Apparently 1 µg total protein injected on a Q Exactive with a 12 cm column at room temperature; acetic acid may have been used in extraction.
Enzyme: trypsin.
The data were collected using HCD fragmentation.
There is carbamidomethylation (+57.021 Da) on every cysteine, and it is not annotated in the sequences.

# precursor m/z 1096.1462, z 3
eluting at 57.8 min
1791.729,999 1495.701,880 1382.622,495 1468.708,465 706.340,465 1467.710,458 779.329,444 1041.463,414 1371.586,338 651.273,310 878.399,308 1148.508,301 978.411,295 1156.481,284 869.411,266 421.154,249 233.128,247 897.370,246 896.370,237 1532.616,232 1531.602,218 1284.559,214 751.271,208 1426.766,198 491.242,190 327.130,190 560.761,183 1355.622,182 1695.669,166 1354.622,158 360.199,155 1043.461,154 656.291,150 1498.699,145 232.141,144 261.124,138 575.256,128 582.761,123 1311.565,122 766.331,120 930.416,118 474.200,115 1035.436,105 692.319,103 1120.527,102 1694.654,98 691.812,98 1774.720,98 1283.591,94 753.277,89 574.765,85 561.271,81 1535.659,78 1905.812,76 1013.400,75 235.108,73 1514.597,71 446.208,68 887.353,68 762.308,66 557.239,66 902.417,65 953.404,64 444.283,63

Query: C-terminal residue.
Arginine, symbol R.

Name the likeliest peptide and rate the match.
AFSCSGRPDGIYALPYCSQDYVQCMQGR
Estimated confidence: very high

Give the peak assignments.
1791.729 y14 | 1495.701 b14 | 1382.622 b13 | 1468.708 a14 13C | 1467.710 a14 | 779.329 y6 | 1041.463 y8 | 1371.586 y11 | 651.273 y5 | 878.399 y7 | 1148.508 b11 | 978.411 b9 | 1156.481 y9 | 869.411 b16-18^2 | 421.154 internal-PYC | 233.128 internal-PY-28 | 896.370 y14^2 | 1532.616 y12 13C | 1531.602 y12 | 1284.559 y10 | 751.271 internal-PYCSQD | 491.242 y4 | 1355.622 a13 13C | 1695.669 y13 13C | 1354.622 a13 | 360.199 y3 | 656.291 b12^2 | 232.141 y2 | 261.124 internal-PY | 1311.565 b12 | 766.331 b7 | 1035.436 b10 | 692.319 b13^2 13C | 1120.527 a11 | 1694.654 y13 | 691.812 b13^2 | 1774.720 y14-17 | 1283.591 a12 | 574.765 b11^2 | 235.108 internal-FS | 1514.597 y12-17 | 887.353 y14-18^2 | 762.308 y6-17

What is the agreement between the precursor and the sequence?
The theoretical value, m/z 1096.1439, yields a relative error of +2.1 ppm.

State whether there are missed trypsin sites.
No, none.

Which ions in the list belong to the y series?
y2, y3, y4, y5, y6, y7, y8, y9, y10, y11, y12, y13 and y14.